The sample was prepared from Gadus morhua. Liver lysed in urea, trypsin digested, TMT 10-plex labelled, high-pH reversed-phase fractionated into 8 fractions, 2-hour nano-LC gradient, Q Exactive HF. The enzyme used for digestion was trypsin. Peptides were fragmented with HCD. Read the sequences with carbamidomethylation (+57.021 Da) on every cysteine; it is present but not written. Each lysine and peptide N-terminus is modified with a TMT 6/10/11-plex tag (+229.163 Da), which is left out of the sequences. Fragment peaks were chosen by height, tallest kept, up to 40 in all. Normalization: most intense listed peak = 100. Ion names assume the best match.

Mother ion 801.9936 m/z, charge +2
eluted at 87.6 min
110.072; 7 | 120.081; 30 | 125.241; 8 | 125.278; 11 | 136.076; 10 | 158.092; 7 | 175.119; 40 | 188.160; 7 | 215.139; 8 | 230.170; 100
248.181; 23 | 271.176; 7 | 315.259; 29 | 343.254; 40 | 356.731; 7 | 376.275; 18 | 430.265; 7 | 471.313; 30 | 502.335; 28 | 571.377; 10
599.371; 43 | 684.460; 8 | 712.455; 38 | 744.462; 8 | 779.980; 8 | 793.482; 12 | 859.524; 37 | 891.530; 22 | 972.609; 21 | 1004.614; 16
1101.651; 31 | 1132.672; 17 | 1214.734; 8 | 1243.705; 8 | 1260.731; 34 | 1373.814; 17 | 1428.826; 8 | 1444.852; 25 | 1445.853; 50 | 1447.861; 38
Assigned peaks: 230.17 intact tag, 599.37 b3, 343.25 b1, 175.12 y1, 712.46 b4, 859.52 b5, 1260.73 y10, 1101.65 b7, 120.08 immonium F, 471.31 b2, 315.26 a1, 502.34 y4, 891.53 y7, 972.61 b6, 1132.67 y9, 1004.61 y8, 793.48 p-NH3(2+), 571.38 a3, 684.46 a4, 744.46 y6, 1214.73 b8, 1243.71 y10-NH3, 215.14 internal LT, 158.09 y1-NH3, 271.18 y2-NH3
Shortlist: {"LQQIFIELTLR": "95%"}
Mods: only the fixed ones
Chemical formula: C72[13C]4H128N17[15N]O19
Calculated monoisotopic mass: 1601.9708 Da
Cleavages seen: 9 of 10
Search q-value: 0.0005
Residues whose order the peaks leave open: T9-L10